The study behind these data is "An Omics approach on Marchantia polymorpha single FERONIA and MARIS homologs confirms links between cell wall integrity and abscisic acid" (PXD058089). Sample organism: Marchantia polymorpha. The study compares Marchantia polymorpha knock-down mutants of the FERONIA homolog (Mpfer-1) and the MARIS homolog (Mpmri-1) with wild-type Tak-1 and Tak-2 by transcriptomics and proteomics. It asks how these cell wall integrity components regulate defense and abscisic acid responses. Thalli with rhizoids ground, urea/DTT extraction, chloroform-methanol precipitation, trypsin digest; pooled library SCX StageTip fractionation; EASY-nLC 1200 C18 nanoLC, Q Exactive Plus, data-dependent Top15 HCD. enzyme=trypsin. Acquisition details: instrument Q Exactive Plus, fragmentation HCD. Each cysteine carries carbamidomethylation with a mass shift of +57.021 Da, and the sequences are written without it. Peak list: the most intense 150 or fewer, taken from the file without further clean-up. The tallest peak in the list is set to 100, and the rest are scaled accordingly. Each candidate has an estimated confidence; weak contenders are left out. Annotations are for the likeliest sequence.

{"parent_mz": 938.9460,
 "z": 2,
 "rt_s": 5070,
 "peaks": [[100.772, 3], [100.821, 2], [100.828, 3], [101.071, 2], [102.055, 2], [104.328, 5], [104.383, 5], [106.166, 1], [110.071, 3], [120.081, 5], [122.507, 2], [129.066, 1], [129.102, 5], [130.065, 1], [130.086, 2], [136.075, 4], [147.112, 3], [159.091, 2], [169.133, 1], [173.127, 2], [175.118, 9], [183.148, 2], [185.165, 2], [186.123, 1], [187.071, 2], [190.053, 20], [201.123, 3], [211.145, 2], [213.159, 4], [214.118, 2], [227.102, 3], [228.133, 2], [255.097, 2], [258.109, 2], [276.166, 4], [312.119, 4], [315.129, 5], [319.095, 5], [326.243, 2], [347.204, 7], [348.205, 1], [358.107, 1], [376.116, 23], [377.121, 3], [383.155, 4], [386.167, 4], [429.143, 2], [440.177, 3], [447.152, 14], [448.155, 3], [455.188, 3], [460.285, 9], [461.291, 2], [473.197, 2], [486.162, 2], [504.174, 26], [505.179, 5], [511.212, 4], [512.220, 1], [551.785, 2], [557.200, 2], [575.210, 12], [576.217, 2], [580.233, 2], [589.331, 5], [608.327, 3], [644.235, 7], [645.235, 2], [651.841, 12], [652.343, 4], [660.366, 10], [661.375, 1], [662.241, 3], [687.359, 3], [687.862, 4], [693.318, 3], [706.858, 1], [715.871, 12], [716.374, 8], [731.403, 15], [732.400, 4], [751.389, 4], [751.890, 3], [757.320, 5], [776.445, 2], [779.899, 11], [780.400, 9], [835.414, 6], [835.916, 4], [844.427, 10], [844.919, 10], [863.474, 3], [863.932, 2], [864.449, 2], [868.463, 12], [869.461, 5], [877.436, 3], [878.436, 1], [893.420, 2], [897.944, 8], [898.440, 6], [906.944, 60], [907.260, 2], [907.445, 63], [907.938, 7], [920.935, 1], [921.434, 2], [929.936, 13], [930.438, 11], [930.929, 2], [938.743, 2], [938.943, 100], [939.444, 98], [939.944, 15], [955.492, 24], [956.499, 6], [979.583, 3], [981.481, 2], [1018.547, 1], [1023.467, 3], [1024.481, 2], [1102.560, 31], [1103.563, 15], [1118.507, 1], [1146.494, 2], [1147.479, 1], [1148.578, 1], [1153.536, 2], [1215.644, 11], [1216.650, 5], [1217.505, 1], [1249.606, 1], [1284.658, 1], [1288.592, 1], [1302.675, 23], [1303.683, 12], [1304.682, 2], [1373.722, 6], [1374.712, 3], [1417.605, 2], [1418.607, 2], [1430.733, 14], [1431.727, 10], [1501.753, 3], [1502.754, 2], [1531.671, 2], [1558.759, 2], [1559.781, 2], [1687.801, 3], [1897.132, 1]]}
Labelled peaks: 101.07 int. GA-CO | 102.06 immonium E | 110.07 immonium H | 120.08 immonium F | 129.07 int. GA | 173.13 int. SI-CO | 175.12 y1 | 187.07 int. EG | 190.05 b1 | 201.12 int. SI | 255.10 b2-CH4SO | 258.11 int. EGA | 276.17 y2 | 312.12 b3-CH4SO | 315.13 int. EGAG | 319.10 b2 | 347.20 y3 | 348.21 y3+i | 358.11 b3-H2O | 376.12 b3 | 377.12 b3+i | 383.16 b4-CH4SO | 429.14 b4-H2O | 440.18 b5-CH4SO | 447.15 b4 | 448.16 b4+i | 460.29 y4 | 461.29 y4+i | 486.16 b5-H2O | 504.17 b5 | 505.18 b5+i | 511.21 b6-CH4SO | 512.22 b6-CH4SO+i | 551.79 y10(2+) | 557.20 b6-H2O | 575.21 b6 | 576.22 b6+i | 589.33 y5 | 608.33 y11(2+) | 644.24 b7-H2O | 645.24 b7-H2O+i | 651.84 y12(2+) | 652.34 y12(2+)+i | 660.37 y6 | 661.38 y6+i | 662.24 b7 | 687.36 y13(2+) | 687.86 y13(2+)+i | 706.86 y14-H2O(2+) | 715.87 y14(2+) | 716.37 y14(2+)+i | 731.40 y7 | 732.40 y7+i | 751.39 y15(2+) | 751.89 y15(2+)+i | 757.32 b8-H2O | 779.90 y16(2+) | 780.40 y16(2+)+i | 835.41 y17-H2O(2+) | 835.92 y17-H2O(2+)+i | 844.43 y17(2+) | 868.46 y8 | 869.46 y8+i | 906.94 prec-CH4SO(2+) | 907.45 prec-CH4SO(2+)+i | 929.94 prec-H2O(2+) | 930.44 prec-H2O(2+)+i | 938.94 prec(2+) | 939.44 prec(2+)+i | 939.94 prec(2+)+2i | 955.49 y9 | 956.50 y9+i | 1102.56 y10 | 1103.56 y10+i | 1146.49 b11 | 1215.64 y11 | 1216.65 y11+i | 1284.66 y12-H2O | 1302.68 y12 | 1303.68 y12+i | 1304.68 y12+2i | 1373.72 y13 | 1417.61 b14 | 1418.61 b14+i | 1430.73 y14 | 1431.73 y14+i
Candidates: {"[Acetyl]-M[Oxidation]EGAGASIFSHAAELATR": "almost certain, 99%"}
Mods: acetylation on the N-terminus and oxidation on M1
Intensity explained: 84%
Bond coverage: 17 of 17
Measured neutral mass: 1875.877 Da